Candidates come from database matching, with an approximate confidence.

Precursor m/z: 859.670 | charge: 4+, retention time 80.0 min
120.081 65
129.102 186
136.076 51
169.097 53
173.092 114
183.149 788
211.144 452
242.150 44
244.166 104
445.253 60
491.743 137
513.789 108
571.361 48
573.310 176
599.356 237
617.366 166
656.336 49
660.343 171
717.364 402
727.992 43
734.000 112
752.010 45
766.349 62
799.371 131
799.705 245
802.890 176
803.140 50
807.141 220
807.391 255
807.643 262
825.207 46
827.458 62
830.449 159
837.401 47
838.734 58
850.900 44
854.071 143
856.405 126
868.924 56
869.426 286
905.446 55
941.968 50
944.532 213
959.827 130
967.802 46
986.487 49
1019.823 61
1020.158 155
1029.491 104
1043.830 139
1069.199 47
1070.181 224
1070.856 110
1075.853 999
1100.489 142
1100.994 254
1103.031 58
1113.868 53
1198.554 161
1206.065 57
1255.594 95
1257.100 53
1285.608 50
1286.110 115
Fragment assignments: 445.253 -> y5 | 573.310 -> y7 | 660.343 -> y8 | 717.364 -> y9 | 830.449 -> y10 | 513.789 -> y12++ | 941.968 -> y19++ | 1257.100 -> y25++ | 1285.608 -> y26++ | 1019.823 -> y31+++ | 1075.853 -> y33+++ | 807.141 -> y33++++ | 211.144 -> b2 | 869.426 -> b25+++ | 183.149 -> a2 | 169.097 -> internal-PA | 120.081 -> F immonium | 807.391 -> y33++++ 13C | 807.643 -> y33++++ 13C2 | 1020.158 -> y31+++ 13C | 1286.110 -> y26++ 13C
Top hit: PLPAGTNSKGPPDFSSDEEREPTPVLGSGAAAAGR
Reliability: highly likely
Chemical formula: C146H231N43O53
Theoretical neutral mass: 3434.6702 Da
Matched intensity: 52%
Cleavages seen: 11 of 34

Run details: Sample origin: Homo sapiens. The sample: strain: K562; material: nuclear fraction; extract: total protein; method: nanoLC-MS/MS Q Exactive Plus, data-dependent. These are HCD spectra.